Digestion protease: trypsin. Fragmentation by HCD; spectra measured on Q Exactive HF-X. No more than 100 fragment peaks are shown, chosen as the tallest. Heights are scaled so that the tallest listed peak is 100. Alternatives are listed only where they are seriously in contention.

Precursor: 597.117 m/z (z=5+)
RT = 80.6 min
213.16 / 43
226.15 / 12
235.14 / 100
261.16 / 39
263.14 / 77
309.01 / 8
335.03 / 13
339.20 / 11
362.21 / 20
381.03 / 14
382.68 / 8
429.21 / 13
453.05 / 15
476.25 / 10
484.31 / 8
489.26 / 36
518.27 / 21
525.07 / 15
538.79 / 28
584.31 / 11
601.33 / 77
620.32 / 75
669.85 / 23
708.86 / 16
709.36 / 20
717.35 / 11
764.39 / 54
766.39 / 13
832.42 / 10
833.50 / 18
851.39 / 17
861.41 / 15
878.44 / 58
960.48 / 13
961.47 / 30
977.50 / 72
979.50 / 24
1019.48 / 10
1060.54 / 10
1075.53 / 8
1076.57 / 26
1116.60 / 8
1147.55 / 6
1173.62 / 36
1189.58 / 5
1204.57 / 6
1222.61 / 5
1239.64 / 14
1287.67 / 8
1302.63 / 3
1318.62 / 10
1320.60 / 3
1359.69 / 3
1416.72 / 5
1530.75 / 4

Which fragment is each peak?
y2+: 261.16
y5+: 601.33
y6+: 764.39
y7+: 878.44
y8+: 977.50
y8++: 489.26
y9+: 1076.57
y9++: 538.79
y10+: 1239.64
y10++: 620.32
y11++: 669.85
b2+: 213.16
b11+: 1116.60
b12+: 1173.62
b13+: 1359.69
b14+: 1416.72
b14++: 708.86
y7-NH3+: 861.41
y8-NH3+: 960.48
y10-NH3+: 1222.61
int(PK): 226.15
int(VY-CO): 235.14
int(VY): 263.14
int(VYV): 362.21
int(YVVN): 476.25
b14++ 13C: 709.36

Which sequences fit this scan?
LVEGILHAPDAGWGNLVYVVNYPKDNK
Posterior probability: 99%

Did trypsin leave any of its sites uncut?
1, located after K24.

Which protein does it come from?
TAR DNA-binding protein 43 (Tardbp, Q921F2), residues 56 to 82.